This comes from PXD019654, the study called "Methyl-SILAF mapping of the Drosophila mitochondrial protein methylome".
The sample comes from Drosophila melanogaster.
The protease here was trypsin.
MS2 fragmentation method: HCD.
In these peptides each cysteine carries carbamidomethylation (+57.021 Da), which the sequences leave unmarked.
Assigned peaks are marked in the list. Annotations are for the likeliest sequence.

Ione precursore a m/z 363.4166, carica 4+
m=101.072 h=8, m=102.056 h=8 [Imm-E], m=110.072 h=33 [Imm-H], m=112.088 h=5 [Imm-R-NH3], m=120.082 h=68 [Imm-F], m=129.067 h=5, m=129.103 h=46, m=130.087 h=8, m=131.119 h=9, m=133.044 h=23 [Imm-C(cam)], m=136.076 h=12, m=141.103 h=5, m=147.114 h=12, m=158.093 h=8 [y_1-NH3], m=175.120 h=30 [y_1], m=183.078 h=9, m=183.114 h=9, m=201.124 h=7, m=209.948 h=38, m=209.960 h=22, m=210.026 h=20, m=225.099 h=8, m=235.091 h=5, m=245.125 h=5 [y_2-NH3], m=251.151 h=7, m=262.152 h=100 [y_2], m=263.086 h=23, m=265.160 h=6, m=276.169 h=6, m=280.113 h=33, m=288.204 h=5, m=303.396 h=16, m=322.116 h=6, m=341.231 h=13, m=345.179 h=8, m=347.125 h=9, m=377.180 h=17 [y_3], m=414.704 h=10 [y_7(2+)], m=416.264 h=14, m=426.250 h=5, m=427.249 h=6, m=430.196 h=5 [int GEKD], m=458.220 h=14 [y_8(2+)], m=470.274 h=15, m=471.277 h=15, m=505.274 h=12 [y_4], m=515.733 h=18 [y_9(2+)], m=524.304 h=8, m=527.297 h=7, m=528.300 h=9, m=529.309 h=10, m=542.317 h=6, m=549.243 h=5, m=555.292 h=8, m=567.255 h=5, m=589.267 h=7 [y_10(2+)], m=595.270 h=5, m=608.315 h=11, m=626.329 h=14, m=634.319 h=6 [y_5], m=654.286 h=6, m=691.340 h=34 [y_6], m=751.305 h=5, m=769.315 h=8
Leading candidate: ICFDSHGEKDSR (prob. 99%)
Modifications: only the fixed ones
Molecular formula: C59H91N19O22S
Share of listed intensity explained: 44%
Taxon: Drosophila melanogaster
Measured neutral mass: 1449.637 Da